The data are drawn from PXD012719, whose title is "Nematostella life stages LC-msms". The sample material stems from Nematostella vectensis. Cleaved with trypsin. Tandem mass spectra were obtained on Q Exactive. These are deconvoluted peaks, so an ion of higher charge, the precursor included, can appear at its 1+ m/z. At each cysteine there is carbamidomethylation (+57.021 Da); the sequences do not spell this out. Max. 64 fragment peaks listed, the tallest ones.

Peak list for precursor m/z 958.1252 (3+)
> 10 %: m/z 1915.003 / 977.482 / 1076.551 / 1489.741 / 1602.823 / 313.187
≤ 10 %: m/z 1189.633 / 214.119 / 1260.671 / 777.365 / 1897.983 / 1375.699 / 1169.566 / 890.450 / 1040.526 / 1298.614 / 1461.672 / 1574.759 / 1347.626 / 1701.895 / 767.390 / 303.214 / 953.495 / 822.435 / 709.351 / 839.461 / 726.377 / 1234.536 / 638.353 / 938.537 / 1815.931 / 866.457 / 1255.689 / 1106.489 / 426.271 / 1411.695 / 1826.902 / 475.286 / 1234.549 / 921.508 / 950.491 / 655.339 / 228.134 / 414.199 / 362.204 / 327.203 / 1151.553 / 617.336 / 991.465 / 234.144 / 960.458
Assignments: y10 (1169.566), y9 (1040.526), y11 (1298.614), b13 (1461.672), b14 (1574.759), b12 (1347.626), y6 (767.390), y8 (953.495), y5 (638.353), y7 (866.457), b10 (1106.489), y12 (1411.695), y4 (475.286), b11 (1234.549), y3 (362.204), y10-H2O (1151.553), b9 (991.465), y2 (234.144)
Candidates:
* LGFYSQHSADQLNLEESSVEYLQSK 99%
PTMs: none | Molecular formula: C126H190N32O45 | Mass error: -0.9 ppm | Cleavages seen: 15 of 24 | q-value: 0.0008 | Protein match: ATP-binding cassette sub-family F member 1 (NEMVEDRAFT_v1g172449, A7SNE4) | Neutral mass: 2871.354 Da | Order not shown by the fragments: L1-A9, S24-K25